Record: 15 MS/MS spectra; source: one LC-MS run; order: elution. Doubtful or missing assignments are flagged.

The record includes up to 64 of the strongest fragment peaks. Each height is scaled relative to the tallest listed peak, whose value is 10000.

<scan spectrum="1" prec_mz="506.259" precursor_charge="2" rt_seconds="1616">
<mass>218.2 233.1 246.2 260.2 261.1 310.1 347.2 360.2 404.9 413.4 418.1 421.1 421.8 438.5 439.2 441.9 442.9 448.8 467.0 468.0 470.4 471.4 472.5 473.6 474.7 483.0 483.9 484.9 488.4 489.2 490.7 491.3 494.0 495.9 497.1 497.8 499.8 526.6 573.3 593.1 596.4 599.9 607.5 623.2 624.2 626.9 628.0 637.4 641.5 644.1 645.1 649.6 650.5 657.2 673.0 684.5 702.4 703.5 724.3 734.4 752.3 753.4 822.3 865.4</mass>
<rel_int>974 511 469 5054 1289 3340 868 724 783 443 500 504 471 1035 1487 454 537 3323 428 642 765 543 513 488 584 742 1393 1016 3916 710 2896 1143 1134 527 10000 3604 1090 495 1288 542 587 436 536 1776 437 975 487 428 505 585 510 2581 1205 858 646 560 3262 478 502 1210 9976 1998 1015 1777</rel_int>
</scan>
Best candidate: DH(cam)EALEIK
How sure: 55%
Close rivals: (cam)-DHEALEIK (5%)
The site of the modification is ambiguous.
Peak annotations (first sequence): 260.2 y(2), 310.1 b(2), 421.1 b(3)-H2O, 439.2 b(3), 448.8 y(7)++, 497.1 p-H2O++, 573.3 y(5), 623.2 b(5), 624.2 b(5) isotope, 684.5 y(6)-H2O, 702.4 y(6), 703.5 y(6) isotope, 724.3 a(6), 734.4 b(6)-H2O, 752.3 b(6), 753.4 b(6) isotope, 865.4 b(7)

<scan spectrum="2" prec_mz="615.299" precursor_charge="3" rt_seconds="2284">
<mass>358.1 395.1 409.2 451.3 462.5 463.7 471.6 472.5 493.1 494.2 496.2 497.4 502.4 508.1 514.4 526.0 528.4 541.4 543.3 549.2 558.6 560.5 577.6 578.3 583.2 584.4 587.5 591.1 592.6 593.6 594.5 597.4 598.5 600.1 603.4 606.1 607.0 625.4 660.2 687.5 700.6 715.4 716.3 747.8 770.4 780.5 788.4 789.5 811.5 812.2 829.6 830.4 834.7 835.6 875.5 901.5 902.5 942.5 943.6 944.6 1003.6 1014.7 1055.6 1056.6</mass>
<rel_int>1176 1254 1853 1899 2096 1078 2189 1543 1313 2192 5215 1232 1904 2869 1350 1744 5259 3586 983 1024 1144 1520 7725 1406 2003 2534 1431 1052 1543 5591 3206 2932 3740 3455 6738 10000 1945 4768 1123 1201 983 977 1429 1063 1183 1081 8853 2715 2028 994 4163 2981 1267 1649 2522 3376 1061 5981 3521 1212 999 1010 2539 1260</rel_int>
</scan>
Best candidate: M(ox)HENSTLIIYESPHR via the M+1 peak
How sure: 90%
Close rivals: MH(ox)ENSTLIIYESPHR via the M+1 peak (10%)
The site of the modification is ambiguous.
Share of listed intensity explained: 35%; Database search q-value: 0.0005
Peak annotations (first sequence): 409.2 y(3), 451.3 y(7)++, 496.2 y(4), 497.4 y(4) isotope, 508.1 y(8)++, 528.4 b(9)++, 625.4 y(5), 715.4 y(12)++, 716.3 b(6), 788.4 y(6), 789.5 y(6) isotope, 901.5 y(7), 902.5 y(7) isotope, 942.5 b(8), 943.6 b(8) isotope, 1014.7 y(8), 1055.6 b(9), 1056.6 b(9) isotope

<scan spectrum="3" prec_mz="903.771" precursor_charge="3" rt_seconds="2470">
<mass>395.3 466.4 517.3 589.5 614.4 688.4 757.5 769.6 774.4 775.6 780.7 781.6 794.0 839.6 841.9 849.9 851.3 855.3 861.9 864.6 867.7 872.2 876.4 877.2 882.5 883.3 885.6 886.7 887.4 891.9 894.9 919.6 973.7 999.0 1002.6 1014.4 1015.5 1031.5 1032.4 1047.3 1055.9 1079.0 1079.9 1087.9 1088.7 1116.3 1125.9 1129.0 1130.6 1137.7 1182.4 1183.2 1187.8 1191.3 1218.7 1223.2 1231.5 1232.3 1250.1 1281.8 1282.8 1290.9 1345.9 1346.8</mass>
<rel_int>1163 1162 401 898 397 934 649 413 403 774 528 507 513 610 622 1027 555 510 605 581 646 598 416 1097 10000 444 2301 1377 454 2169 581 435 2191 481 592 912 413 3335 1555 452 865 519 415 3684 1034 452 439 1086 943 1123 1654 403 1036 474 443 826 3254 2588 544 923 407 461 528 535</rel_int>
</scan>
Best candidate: SC(cam)STVIDRPM(ox)TVNTVNN(deam)DVKDAQK
How sure: 45%
Close rivals: SC(cam)STVIDRPM(ox)TVNTVN(deam)NDVKDAQK (30%); SC(cam)STVIDRPM(ox)TVNTVNNDVKDAQK via the M+1 peak (10%)
A deamidated peptide is hard to tell from a heavier isotope of the unmodified one.
Peak annotations (first sequence): 589.5 y(5), 688.4 y(6), 839.6 b(15)++, 1014.4 y(9)-H2O, 1031.5 y(18)++, 1087.9 y(19)++, 1129.0 y(20)-NH3++ or y(20)-H2O++, 1137.7 y(20)++, 1182.4 b(21)++, 1187.8 y(21)++, 1231.5 y(22)++, 1346.8 y(12)

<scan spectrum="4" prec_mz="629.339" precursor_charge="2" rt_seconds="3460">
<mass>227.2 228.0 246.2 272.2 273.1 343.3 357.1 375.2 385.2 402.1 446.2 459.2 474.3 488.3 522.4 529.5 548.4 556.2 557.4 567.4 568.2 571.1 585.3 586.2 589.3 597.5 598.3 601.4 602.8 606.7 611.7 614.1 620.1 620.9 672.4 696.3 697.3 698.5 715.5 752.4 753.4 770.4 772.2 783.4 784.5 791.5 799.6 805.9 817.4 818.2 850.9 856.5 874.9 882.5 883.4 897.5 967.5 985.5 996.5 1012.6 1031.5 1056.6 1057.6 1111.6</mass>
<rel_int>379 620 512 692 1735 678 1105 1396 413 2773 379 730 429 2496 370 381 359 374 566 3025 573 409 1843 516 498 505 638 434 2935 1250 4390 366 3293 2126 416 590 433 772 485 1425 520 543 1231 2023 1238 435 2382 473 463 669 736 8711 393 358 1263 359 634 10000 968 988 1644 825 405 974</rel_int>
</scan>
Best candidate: (cam)-SQEGPTIIEVK
How sure: 65%
Peak annotations: 246.2 y(2), 273.1 b(2), 357.1 y(3)-H2O, 375.2 y(3), 385.2 b(3)-NH3, 402.1 b(3), 459.2 b(4), 488.3 y(4), 556.2 b(5), 557.4 y(10)++, 601.4 y(5), 620.1 p-H2O++, 752.4 b(7)-H2O, 770.4 b(7), 799.6 y(7), 856.5 y(8), 883.4 b(8), 967.5 y(9)-H2O, 985.5 y(9), 1111.6 b(10)

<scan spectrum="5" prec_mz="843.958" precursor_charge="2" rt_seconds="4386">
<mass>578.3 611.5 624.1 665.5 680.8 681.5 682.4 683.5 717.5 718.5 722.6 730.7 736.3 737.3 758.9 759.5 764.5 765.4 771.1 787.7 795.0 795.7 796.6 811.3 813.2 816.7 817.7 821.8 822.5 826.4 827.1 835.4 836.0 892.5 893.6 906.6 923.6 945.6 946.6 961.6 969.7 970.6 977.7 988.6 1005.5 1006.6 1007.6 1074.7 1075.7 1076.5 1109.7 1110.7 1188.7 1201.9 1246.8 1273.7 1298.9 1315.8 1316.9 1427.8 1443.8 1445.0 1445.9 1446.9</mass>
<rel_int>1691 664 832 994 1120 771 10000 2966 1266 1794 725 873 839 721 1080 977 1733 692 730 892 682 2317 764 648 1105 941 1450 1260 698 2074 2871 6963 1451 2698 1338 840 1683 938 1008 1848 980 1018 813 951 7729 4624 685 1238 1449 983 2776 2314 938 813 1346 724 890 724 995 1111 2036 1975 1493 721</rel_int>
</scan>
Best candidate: (cam)-LGVNHWQIPVNQPK
How sure: 60%
Peak annotations: 578.3 b(5), 624.1 y(10)++, 682.4 y(6), 683.5 y(6) isotope, 722.6 b(12)++, 730.7 y(12)++, 764.5 b(6), 765.4 b(6) isotope, 771.1 b(13)++, 795.7 y(7), 796.6 y(7) isotope, 835.4 p-H2O++, 892.5 b(7), 893.6 b(7) isotope, 906.6 y(8)-NH3, 923.6 y(8), 988.6 b(8)-NH3, 1005.5 b(8), 1006.6 b(8) isotope, 1074.7 a(9), 1109.7 y(9), 1110.7 y(9) isotope, 1201.9 b(10), 1246.8 y(10), 1315.8 b(11), 1443.8 b(12), 1445.0 b(12) isotope

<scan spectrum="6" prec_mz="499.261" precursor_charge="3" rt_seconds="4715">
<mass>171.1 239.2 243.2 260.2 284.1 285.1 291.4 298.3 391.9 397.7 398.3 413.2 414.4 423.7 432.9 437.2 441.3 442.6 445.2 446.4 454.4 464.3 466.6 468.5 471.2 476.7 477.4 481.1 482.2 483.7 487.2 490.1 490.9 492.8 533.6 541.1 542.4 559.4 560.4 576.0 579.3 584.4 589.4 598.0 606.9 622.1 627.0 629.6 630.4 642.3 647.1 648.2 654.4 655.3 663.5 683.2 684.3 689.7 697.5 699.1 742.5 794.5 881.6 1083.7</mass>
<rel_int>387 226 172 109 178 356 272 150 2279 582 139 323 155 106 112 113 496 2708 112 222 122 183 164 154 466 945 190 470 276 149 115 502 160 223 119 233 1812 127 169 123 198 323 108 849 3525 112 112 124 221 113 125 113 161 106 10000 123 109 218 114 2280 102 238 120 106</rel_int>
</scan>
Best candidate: VAIEMASPLGWH(cam)K
How sure: 65%
Close rivals: VAIEMASPLGWHK(cam) (5%)
The site of the modification is ambiguous.
Peak annotations (first sequence): 171.1 b(2), 397.7 y(6)++, 413.2 b(4), 441.3 y(7)++, 442.6 y(11)+++, 476.7 y(8)++ or b(10)-H2O++, 542.4 y(9)++, 584.4 y(4), 598.0 y(10)-H2O++, 606.9 y(10)++, 663.5 y(11)++, 699.1 y(12)++, 794.5 y(6)

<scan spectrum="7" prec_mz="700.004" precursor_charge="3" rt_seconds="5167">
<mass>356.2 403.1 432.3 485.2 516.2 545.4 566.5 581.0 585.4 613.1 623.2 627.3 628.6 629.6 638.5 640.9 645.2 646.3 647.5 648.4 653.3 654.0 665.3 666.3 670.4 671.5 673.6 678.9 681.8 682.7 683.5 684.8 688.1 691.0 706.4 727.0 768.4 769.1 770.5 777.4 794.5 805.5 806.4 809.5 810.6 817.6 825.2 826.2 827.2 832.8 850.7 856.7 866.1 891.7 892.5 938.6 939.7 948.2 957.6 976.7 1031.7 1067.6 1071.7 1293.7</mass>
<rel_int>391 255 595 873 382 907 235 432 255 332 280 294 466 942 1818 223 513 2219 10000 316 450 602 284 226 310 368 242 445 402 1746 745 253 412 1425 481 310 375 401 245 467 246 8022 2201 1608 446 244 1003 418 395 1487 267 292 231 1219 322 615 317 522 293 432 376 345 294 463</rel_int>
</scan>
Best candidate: (cam)-SFREEVPEEEYTIDIGK
How sure: 55%
Close rivals: SFRE(cam)EVPEEEYTIDIGK (5%); SFREE(cam)VPEEEYTIDIGK (5%)
The site of the modification is ambiguous.
Peak annotations (first sequence): 432.3 y(4), 545.4 y(5), 581.0 b(9)++, 638.5 y(11)-H2O++, 646.3 y(6) or y(16)-H2O+++, 647.5 y(11)++, 706.4 b(5), 727.0 b(11)++, 805.5 b(6), 806.4 b(6) isotope, 809.5 y(7), 810.6 y(7) isotope, 891.7 b(14)++, 938.6 y(8), 939.7 y(8) isotope, 948.2 b(15)++, 976.7 b(16)++, 1067.6 y(9), 1293.7 y(11)

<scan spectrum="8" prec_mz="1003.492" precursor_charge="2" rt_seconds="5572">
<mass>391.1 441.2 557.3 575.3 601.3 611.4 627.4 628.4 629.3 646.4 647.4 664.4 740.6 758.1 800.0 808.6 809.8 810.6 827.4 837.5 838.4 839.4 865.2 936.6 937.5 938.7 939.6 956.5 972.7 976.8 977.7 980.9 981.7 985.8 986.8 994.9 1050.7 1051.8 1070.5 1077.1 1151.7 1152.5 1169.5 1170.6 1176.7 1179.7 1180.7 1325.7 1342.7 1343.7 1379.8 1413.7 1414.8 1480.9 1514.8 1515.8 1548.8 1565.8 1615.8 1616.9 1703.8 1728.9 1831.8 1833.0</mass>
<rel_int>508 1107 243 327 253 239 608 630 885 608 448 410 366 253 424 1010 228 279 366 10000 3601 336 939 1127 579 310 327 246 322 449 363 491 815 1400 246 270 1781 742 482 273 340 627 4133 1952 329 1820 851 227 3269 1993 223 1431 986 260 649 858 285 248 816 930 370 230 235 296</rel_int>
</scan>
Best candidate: (cam)-GYITTAYENVPLWHER
How sure: 65%
Peak annotations: 391.1 b(3), 441.2 y(3), 575.3 b(5)-H2O, 627.4 y(4), 646.4 b(6)-H2O, 664.4 b(6), 740.6 y(5), 758.1 y(12)++, 808.6 y(13)++, 827.4 b(7), 837.5 y(6), 838.4 y(6) isotope, 865.2 y(14)++, 936.6 y(7), 937.5 y(7) isotope, 956.5 b(8), 1050.7 y(8), 1051.8 y(8) isotope, 1070.5 b(9), 1151.7 b(10)-H2O, 1152.5 b(10)-NH3, 1169.5 b(10), 1170.6 b(10) isotope, 1179.7 y(9), 1180.7 y(9) isotope, 1325.7 y(10)-NH3, 1342.7 y(10), 1343.7 y(10) isotope, 1379.8 b(12), 1413.7 y(11), 1414.8 y(11) isotope, 1514.8 y(12), 1548.8 b(13)-NH3, 1565.8 b(13), 1615.8 y(13), 1616.9 y(13) isotope, 1728.9 y(14), 1831.8 b(15), 1833.0 b(15) isotope

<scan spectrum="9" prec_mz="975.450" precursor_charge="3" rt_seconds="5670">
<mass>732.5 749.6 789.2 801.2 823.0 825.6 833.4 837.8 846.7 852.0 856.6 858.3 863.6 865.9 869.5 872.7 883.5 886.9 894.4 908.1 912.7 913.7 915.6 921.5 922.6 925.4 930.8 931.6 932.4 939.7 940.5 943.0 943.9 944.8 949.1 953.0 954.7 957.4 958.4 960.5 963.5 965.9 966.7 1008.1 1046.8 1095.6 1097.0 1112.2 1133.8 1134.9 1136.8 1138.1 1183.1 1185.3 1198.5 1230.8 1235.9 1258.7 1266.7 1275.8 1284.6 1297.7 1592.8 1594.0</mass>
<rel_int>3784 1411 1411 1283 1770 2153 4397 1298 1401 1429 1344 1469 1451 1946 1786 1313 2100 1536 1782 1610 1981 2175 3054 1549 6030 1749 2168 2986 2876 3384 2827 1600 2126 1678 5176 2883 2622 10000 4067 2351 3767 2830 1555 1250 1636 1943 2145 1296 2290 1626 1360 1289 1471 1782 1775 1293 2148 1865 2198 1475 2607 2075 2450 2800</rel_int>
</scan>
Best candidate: DYNYTYVIKN(deam)GNGYYYVTPNSDTAK
How sure: 45%
Close rivals: DYNYTYVIKNGN(deam)GYYYVTPNSDTAK (40%)
The site of the modification is ambiguous.
Peak annotations (first sequence): 732.5 y(7), 833.4 y(8), 915.6 b(15)++, 1046.8 b(17)++, 1095.6 y(10), 1097.0 b(18)++, 1185.3 y(21)++, 1258.7 y(11), 1266.7 y(22)++, 1592.8 y(14), 1594.0 y(14) isotope

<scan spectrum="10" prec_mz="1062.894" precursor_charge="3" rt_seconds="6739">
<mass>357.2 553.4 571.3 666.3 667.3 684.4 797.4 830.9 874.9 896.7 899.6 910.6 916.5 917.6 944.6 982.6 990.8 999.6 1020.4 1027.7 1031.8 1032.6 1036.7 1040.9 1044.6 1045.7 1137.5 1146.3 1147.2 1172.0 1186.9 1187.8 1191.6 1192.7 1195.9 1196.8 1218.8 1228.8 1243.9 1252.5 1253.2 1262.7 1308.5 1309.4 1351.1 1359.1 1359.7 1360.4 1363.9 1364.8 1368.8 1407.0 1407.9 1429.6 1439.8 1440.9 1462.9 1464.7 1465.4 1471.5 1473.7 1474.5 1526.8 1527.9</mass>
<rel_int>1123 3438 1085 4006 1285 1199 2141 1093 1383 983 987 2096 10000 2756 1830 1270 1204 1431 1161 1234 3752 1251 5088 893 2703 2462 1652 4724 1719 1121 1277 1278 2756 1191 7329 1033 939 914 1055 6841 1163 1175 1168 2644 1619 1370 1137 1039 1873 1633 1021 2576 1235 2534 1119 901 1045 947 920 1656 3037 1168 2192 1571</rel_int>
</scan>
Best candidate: (cam)-ALDLTLLVNDKDASPTVTAFKPNTNDEVK
How sure: 65%
Peak annotations: 357.2 b(3), 553.4 b(5)-H2O, 571.3 b(5), 666.3 b(6)-H2O or b(19)+++, 684.4 b(6), 797.4 b(7), 830.9 y(15)++, 874.9 y(16)++, 896.7 b(8), 916.5 y(8), 917.6 y(8) isotope, 982.6 a(9) or y(27)+++, 1020.4 y(28)+++, 1031.8 y(19)++, 1044.6 y(9), 1146.3 y(21)++, 1191.6 y(10), 1192.7 y(10) isotope, 1195.9 y(22)++, 1252.5 y(23)++, 1262.7 y(11), 1363.9 y(12), 1364.8 y(12) isotope, 1368.8 b(12), 1407.0 b(26)++ or y(26)-H2O++, 1439.8 b(13), 1440.9 b(13) isotope, 1462.9 y(13), 1471.5 b(27)++, 1473.7 y(27)++, 1526.8 b(14), 1527.9 b(14) isotope

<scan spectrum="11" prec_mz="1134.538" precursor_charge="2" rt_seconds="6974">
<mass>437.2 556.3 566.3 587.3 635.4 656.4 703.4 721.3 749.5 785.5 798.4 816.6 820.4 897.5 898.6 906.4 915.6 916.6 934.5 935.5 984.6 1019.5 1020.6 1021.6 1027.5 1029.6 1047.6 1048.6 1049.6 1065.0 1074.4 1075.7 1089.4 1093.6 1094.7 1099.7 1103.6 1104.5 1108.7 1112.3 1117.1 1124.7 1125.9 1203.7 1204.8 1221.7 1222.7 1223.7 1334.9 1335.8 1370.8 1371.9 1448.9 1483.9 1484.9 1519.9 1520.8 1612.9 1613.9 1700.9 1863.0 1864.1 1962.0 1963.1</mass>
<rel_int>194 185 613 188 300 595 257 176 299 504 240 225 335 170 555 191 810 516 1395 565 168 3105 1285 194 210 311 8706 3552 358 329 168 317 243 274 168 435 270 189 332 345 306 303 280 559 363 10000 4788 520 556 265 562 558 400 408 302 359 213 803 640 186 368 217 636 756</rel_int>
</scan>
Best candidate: M(ox)S(-h2o)GAVGTFANIPPEIESYVC(cam)K
How sure: 45%
Close rivals: M(ox)SGAVGT(-h2o)FANIPPEIESYVC(cam)K (40%)
The site of the modification is ambiguous.
Peak annotations (first sequence): 656.4 y(5), 749.5 b(8), 785.5 y(6), 820.4 b(9), 898.6 y(7), 934.5 b(10), 935.5 b(10) isotope, 1027.5 y(8), 1029.6 b(11)-H2O, 1047.6 b(11), 1048.6 b(11) isotope, 1124.7 y(9), 1203.7 y(10)-H2O, 1204.8 y(10)-H2O isotope, 1221.7 y(10), 1222.7 y(10) isotope, 1334.9 y(11), 1335.8 y(11) isotope, 1370.8 b(14), 1371.9 b(14) isotope, 1448.9 y(12), 1483.9 b(15), 1484.9 b(15) isotope, 1519.9 y(13), 1520.8 y(13) isotope, 1612.9 b(16), 1613.9 b(16) isotope, 1863.0 b(18), 1864.1 b(18) isotope, 1962.0 b(19), 1963.1 b(19) isotope

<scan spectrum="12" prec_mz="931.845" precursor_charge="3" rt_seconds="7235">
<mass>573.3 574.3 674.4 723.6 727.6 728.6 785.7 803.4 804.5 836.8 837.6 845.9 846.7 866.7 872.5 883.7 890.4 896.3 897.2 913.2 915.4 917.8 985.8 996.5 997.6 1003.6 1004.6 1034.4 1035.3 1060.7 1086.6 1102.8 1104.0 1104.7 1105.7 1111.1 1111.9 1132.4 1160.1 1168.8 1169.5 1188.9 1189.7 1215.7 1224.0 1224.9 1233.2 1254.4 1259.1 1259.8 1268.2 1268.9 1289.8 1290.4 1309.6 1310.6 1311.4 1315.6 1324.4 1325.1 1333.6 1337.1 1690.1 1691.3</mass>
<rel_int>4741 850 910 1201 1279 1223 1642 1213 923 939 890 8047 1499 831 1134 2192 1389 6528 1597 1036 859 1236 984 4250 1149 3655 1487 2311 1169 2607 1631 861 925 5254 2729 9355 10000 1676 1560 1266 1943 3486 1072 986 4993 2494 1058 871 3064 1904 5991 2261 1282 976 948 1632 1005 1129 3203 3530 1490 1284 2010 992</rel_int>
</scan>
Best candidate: M(ox)S(-h2o)IQDTESITPQQLINIRPVIASIK
How sure: 45%
Close rivals: M(ox)SIQD(-h2o)TESITPQQLINIRPVIASIK (25%); M(ox)SIQDT(-h2o)ESITPQQLINIRPVIASIK (15%)
The site of the modification is ambiguous.
Peak annotations (first sequence): 573.3 b(5), 574.3 b(5) isotope, 674.4 b(6), 727.6 y(7), 803.4 b(7), 845.9 y(15)++, 866.7 y(8)-NH3, 872.5 b(8)-H2O, 883.7 y(8), 890.4 b(8), 896.3 y(16)++, 996.5 y(18)++, 1003.6 b(9), 1004.6 b(9) isotope, 1034.4 b(18)++, 1060.7 y(19)++, 1086.6 b(10)-H2O, 1104.7 b(10), 1105.7 b(10) isotope, 1111.1 y(20)++ or y(10), 1132.4 b(20)++, 1168.8 y(21)++, 1188.9 b(21)++, 1224.0 y(11), 1224.9 y(11) isotope, 1268.2 b(23)++, 1337.1 y(12), 1690.1 y(15), 1691.3 y(15) isotope

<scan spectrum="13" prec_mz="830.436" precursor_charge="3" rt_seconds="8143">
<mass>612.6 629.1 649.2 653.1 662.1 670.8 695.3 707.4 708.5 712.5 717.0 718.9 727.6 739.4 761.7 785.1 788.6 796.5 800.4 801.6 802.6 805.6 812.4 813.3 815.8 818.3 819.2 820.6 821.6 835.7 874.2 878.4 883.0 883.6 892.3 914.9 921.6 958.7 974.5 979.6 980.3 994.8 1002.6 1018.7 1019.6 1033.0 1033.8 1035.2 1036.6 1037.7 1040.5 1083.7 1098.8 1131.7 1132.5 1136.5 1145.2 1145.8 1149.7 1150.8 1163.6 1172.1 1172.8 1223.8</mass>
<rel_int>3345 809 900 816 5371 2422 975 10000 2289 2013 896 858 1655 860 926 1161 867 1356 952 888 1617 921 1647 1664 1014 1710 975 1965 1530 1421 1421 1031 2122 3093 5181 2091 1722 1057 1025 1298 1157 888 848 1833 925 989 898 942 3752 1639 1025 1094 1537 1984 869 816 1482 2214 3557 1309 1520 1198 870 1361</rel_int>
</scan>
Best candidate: no peptide assigned

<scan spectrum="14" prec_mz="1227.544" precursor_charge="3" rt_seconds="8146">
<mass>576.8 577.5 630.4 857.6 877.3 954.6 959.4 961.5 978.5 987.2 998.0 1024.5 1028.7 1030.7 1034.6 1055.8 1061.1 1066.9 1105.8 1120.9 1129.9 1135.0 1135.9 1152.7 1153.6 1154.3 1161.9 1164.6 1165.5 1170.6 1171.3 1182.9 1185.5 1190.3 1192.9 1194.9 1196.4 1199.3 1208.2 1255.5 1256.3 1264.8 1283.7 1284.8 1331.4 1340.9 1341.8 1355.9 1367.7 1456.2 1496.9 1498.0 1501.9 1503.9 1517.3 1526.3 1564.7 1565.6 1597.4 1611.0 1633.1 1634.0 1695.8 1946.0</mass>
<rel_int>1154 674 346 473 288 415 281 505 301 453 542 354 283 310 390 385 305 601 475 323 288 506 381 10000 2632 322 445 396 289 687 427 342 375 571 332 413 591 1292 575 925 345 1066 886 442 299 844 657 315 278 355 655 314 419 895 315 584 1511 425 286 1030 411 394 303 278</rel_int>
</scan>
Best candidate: AQGNDEAHEM(ox)DEDYIEALEYGMPPTGGLGIGIDR via the M+1 peak
How sure: 85%
Share of listed intensity explained: 55%
Peak annotations: 576.8 y(12)++, 630.4 y(6), 857.6 y(9), 1024.5 b(18)++, 1152.7 y(12), 1153.6 y(12) isotope, 1170.6 b(20)++, 1199.3 b(21)++, 1255.5 b(22)-H2O++, 1264.8 b(22)++, 1283.7 y(13), 1284.8 y(13) isotope, 1340.9 y(14), 1341.8 y(14) isotope, 1503.9 y(15), 1611.0 b(30)++, 1695.8 b(32)++, 1946.0 y(19)

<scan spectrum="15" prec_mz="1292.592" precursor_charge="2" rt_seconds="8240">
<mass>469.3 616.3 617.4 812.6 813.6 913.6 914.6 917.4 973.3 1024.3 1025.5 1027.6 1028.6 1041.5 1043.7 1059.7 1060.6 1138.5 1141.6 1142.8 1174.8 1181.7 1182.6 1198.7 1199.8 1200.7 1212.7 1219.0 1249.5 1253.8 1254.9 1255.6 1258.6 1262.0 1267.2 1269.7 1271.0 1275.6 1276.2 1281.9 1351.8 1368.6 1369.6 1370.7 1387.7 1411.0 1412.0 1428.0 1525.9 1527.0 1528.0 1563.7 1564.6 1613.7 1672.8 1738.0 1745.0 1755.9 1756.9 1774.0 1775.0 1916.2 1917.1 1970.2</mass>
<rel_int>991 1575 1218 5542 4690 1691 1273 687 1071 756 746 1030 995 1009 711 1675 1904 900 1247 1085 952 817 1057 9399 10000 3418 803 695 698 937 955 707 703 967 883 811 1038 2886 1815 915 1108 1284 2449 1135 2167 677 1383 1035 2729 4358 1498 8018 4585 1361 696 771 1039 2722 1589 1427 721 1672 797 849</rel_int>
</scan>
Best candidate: FYTEEGNW(diox)DLVGNNTPVFFFR
How sure: 80%
Peak annotations: 469.3 y(3), 616.3 y(4), 812.6 y(6), 913.6 y(7), 914.6 y(7) isotope, 1027.6 y(8), 1041.5 b(8)-H2O, 1059.7 b(8), 1141.6 y(9), 1142.8 y(9) isotope, 1174.8 b(9), 1181.7 y(10)-NH3, 1198.7 y(10), 1219.0 y(20)++, 1269.7 b(10)-H2O, 1368.6 b(11)-H2O, 1369.6 b(11)-NH3, 1370.7 b(11)-NH3 isotope, 1411.0 y(12), 1525.9 y(13), 1755.9 b(15)-NH3, 1756.9 b(15)-NH3 isotope

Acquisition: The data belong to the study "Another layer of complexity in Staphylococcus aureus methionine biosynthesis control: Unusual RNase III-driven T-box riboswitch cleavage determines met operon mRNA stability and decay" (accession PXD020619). Sampled organism(s): Staphylococcus aureus subsp. aureus str. Newman. Experimental condition: strain: Newman; material: cells; medium: chemically defined medium without methionine; treatment: methionine addition after methionine deprivation; dose: 10 mM methionine; time: 60 min after methionine addition; method: Orbitrap Elite, label-free. The enzyme used for digestion was trypsin. Ions fragmented via CID. Fragment m/z values are accurate only to about 0.5.